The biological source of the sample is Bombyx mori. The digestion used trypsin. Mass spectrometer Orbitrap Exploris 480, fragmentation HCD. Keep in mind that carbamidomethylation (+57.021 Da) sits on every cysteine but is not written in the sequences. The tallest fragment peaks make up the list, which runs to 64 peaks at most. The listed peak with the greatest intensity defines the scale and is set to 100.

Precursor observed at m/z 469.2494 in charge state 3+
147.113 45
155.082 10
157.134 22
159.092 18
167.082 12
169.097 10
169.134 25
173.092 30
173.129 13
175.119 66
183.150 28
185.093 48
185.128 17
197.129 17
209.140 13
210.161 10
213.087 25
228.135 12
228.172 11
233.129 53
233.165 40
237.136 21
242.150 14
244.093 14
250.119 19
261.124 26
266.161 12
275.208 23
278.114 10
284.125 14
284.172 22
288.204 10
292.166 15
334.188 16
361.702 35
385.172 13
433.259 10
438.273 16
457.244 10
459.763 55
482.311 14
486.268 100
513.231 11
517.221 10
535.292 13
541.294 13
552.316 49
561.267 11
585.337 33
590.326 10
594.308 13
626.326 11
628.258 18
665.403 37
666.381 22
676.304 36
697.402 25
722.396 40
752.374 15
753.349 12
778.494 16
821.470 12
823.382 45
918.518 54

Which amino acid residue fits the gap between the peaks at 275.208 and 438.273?
The gap equals 163.065 and corresponds to tyrosine (Y), which has a residue mass of 163.063.

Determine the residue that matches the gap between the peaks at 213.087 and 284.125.
The difference is 71.038, which corresponds to alanine (A), residue mass 71.037.

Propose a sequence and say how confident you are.
DPATDQLINYKK
ID confidence: very high, 99%
Other possibilities: -

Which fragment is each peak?
y1 147.11, a2 185.09, b2 213.09, y2 275.21, b3 284.13, b4 385.17, y3 438.27, int PATDQ 513.23, y4-NH3 535.29, y4 552.32, b6 628.26, y5 665.40

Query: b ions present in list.
b2, b3, b4 and b6.

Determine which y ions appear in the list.
y1, y2, y3, y4 and y5.